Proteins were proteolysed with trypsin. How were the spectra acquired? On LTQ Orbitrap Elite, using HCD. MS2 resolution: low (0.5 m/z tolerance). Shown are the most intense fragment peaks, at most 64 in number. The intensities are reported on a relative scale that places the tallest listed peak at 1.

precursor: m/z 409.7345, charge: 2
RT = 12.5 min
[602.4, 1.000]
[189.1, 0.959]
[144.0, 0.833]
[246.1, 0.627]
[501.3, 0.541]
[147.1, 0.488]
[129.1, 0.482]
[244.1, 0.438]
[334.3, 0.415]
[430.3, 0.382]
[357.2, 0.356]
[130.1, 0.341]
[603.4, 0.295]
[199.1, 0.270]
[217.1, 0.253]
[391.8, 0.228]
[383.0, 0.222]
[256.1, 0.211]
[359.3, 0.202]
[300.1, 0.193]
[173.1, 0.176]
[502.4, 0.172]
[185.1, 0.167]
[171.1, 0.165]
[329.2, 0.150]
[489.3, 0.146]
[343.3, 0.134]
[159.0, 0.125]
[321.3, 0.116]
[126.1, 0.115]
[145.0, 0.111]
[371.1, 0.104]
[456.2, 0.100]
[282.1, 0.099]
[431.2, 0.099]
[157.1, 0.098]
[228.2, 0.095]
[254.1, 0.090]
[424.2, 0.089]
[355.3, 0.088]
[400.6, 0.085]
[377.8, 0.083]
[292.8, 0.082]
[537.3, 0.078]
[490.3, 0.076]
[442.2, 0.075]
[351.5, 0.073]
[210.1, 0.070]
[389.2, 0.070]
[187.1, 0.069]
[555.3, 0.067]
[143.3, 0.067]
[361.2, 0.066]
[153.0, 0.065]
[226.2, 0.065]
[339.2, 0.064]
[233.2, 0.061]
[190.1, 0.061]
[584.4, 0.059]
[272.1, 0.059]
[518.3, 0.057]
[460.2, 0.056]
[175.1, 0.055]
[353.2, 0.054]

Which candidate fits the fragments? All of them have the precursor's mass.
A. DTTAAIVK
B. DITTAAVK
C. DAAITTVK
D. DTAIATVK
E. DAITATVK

A
For the b and y ions, the match counts are 9 for A, 5 for B, 4 for C, 5 for D and 5 for E.

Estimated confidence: 99%
Explained peaks:
- y6, 602.4
- a2, 189.1
- y2, 246.1
- y5, 501.3
- y1, 147.1
- y1-H2O, 129.1
- y4, 430.3
- y6 13C, 603.4
- b2-H2O, 199.1
- b2, 217.1
- y3, 359.3
- b3-H2O, 300.1
- y5 13C, 502.4
- y4 13C, 431.2
- y2-H2O, 228.2
- b5-H2O, 442.2
- b4, 389.2
- b6-H2O, 555.3
- a4, 361.2
- y6-H2O, 584.4
- b5, 460.2